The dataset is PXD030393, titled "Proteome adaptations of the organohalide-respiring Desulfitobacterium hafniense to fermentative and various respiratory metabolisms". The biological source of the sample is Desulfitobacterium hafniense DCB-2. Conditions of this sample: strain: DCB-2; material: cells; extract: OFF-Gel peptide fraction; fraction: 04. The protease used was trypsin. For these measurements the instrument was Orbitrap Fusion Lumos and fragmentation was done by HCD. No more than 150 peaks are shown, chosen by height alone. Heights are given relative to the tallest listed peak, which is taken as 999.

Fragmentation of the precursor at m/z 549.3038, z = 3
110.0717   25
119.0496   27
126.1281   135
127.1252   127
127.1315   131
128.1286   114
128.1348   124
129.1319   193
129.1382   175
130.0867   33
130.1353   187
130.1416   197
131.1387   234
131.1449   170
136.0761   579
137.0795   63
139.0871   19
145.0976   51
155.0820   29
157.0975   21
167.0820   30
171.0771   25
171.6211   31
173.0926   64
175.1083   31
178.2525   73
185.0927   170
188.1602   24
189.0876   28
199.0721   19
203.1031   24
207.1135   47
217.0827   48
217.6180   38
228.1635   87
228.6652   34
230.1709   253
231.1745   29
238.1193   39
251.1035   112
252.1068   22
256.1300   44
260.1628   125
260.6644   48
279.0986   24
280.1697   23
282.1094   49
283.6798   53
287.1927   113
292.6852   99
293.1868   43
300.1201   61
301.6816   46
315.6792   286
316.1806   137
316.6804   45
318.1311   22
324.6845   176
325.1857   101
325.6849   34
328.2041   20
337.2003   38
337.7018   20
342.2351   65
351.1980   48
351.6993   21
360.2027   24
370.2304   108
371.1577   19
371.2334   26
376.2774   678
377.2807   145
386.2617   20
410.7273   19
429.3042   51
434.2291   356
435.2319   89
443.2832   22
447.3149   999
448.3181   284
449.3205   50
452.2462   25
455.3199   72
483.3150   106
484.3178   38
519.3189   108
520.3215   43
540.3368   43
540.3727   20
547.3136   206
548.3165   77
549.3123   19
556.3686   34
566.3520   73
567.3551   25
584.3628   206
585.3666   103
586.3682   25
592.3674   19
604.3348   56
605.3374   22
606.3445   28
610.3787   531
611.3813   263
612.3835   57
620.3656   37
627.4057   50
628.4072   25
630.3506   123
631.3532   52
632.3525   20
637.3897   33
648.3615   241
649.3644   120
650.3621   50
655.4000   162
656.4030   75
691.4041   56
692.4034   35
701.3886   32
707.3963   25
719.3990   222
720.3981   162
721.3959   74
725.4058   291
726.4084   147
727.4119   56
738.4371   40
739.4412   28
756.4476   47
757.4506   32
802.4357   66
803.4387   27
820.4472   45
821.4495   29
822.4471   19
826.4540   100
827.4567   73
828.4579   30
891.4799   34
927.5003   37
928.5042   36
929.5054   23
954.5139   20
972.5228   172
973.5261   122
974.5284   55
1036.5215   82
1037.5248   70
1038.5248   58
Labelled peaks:
447.3149: y(2)
376.2774: y(1)
136.0761: imm. Y
610.3787: y(3)
434.2291: b(2)
725.4058: y(4)
448.3181: y(2) M+1
611.3813: y(3) M+1
230.1709: cleaved tag
648.3615: b(4)
131.1387: reporter ion
719.3990: b(5)
547.3136: b(3)
584.3628: b(4)-CH4SO
130.1416: reporter ion
129.1319: reporter ion
130.1353: reporter ion
129.1382: reporter ion
972.5228: b(8)-CH4SO
131.1449: reporter ion
185.0927: internal-TT-H2O
720.3981: b(5) M+1
655.4000: b(5)-CH4SO
726.4084: y(4) M+1
377.2807: y(1) M+1
126.1281: reporter ion
127.1315: reporter ion
127.1252: reporter ion
128.1348: reporter ion
630.3506: b(4)-H2O
973.5261: b(8)-CH4SO M+1
649.3644: b(4) M+1
128.1286: reporter ion
287.1927: b(1)
251.1035: internal-DY-CO
370.2304: b(2)-CH4SO
519.3189: a(3)
483.3150: b(3)-CH4SO
585.3666: b(4)-CH4SO M+1
826.4540: y(5)
435.2319: b(2) M+1
1036.5215: b(8)
548.3165: b(3) M+1
656.4030: b(5)-CH4SO M+1
721.3959: b(5) M+2
827.4567: y(5) M+1
1037.5248: b(8) M+1
802.4357: b(6)-H2O
173.0926: internal-TA
137.0795: imm. Y M+1
300.1201: internal-TTD-H2O
1038.5248: b(8) M+2
612.3835: y(3) M+2
691.4041: a(5)
727.4119: y(4) M+2
974.5284: b(8)-CH4SO M+2
631.3532: b(4)-H2O M+1
145.0976: internal-TA-CO
429.3042: y(2)-H2O
650.3621: b(4) M+2
449.3205: y(2) M+2
217.0827: internal-TD
756.4476: b(6)-CH4SO
820.4472: b(6)
520.3215: a(3) M+1
484.3178: b(3)-CH4SO M+1
927.5003: y(6)
620.3656: a(4)
928.5042: y(6) M+1
692.4034: a(5) M+1
757.4506: b(6)-CH4SO M+1
701.3886: b(5)-H2O
175.1083: internal-TT-CO
828.4579: y(5) M+2
821.4495: b(6) M+1
231.1745: cleaved tag M+1
155.0820: internal-TA-H2O
189.0876: internal-TD-CO
803.4387: b(6)-H2O M+1
371.2334: b(2)-CH4SO M+1
707.3963: y(4)-H2O
586.3682: b(4)-CH4SO M+2
279.0986: internal-DY
203.1031: internal-TT
929.5054: y(6) M+2
252.1068: internal-DY-CO M+1
318.1311: internal-TTD
632.3525: b(4)-H2O M+2
199.0721: internal-TD-H2O
822.4471: b(6) M+2
592.3674: y(3)-H2O
Peptide: [TMT6plex]-GM[Oxidation]ITATTDYAK[TMT6plex]
Confidence in the match: high
Modifications: a TMT 6/10/11-plex tag on the N-terminus, oxidation on M2 and a TMT 6/10/11-plex tag on K11 | Elemental formula: C66[13C]8H122N14[15N]2O23S | Theoretical neutral mass: 1644.8799 Da | Mass error: +5.9 ppm | Explained intensity: 80% | Bond coverage: 10 of 10 | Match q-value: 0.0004 | Organism: Desulfitobacterium hafniense | Measured neutral mass: 1644.890 Da | Order not fixed by the main ion series: none